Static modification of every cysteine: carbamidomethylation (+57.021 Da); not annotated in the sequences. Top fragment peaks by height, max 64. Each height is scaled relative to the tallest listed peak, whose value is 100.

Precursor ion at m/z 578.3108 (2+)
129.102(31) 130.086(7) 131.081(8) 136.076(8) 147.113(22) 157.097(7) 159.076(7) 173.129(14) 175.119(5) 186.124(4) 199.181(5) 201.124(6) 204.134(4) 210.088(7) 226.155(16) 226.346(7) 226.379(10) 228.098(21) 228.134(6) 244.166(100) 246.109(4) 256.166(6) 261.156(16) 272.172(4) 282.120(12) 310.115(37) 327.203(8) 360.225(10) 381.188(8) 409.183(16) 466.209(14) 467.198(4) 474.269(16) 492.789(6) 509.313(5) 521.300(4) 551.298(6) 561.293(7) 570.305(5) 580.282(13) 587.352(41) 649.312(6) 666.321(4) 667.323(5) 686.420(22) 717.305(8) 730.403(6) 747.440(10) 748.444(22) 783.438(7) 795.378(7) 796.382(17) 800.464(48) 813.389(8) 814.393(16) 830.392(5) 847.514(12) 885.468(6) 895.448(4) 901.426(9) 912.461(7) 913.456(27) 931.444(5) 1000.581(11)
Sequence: N[+0.9840]GHVGISFVPK
P(correct): 0.95
Elemental formula: C53H82N14O15; Theoretical neutral mass: 1154.6084 Da; Share of listed intensity explained: 37%; Organism: Homo sapiens; Precursor neutral mass: 1154.607 Da
Ions assigned:
y2 244.166
b3 310.115
y1-H2O 129.102
y1 147.113
y2-H2O 226.155
b4 409.183
b5 466.209
a3 282.120
y7 747.440
a4 381.188
b8 813.389
b8-H2O 795.378
y1-NH3 130.086
b9 912.461
b7 666.321

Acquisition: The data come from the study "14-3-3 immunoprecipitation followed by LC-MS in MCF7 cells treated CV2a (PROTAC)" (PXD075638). The sample under study is from Homo sapiens. Recorded for this sample: strain: MCF7; material: cells; extract: pan-14-3-3 immunoprecipitation. The protease used was trypsin. Acquired on Orbitrap Exploris 480 with HCD.